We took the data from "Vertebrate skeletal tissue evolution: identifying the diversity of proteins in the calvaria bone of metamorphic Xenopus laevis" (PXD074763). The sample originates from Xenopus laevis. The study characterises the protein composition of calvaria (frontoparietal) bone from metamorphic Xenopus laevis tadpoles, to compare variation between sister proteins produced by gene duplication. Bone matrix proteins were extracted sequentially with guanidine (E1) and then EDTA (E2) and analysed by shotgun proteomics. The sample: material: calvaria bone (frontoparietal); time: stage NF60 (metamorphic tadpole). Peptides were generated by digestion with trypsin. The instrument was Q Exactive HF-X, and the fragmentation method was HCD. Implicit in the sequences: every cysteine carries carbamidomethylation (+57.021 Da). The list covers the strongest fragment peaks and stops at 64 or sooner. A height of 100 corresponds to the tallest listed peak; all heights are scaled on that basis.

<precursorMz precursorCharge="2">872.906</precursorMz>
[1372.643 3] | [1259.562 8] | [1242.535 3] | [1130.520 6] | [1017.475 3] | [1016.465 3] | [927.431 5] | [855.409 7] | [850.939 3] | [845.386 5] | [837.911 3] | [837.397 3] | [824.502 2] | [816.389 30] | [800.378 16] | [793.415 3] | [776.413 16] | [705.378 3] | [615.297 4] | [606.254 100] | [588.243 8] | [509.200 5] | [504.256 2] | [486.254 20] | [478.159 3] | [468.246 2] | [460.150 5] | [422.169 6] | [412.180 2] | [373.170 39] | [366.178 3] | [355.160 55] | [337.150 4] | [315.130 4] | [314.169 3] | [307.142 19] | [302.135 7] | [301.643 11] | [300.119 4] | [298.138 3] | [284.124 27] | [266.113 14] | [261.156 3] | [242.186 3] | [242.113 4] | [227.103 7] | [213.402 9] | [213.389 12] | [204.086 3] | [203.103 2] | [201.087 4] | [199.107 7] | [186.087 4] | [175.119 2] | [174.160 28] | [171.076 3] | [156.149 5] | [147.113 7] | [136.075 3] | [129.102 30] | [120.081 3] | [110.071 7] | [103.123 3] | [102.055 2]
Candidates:
  (+42.01)-ASTAIENAEPIPSDCK, probability 99%
Modified residues: acetylation on the N-terminus; Elemental formula: C72H117N19O29S; Theoretical neutral mass: 1743.7985 Da; Cleavages seen: 13 of 15; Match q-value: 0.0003; Neutral mass: 1743.797 Da; Order taken from the database: A1-S2, P10-I11
Assignments:
147.11 y1
307.14 y2
422.17 y3
509.20 y4
606.25 y5
816.39 y7
1016.47 y9
1130.52 y10
1259.56 y11
1372.64 y12
201.09 b2
302.14 b3
373.17 b4
486.25 b5
615.30 b6
800.38 b8
129.10 y1-H2O
588.24 y5-H2O
927.43 y8-H2O
1242.54 y11-NH3
284.12 b3-H2O
355.16 b4-H2O
468.25 b5-H2O
186.09 internal NA
199.11 internal EP-CO
227.10 internal EP
298.14 internal AEP
300.12 internal PSD
314.17 internal AIE
315.13 internal ENA
412.18 internal NAEP
460.15 internal PSDC
102.06 E immonium
1017.48 y9 isotope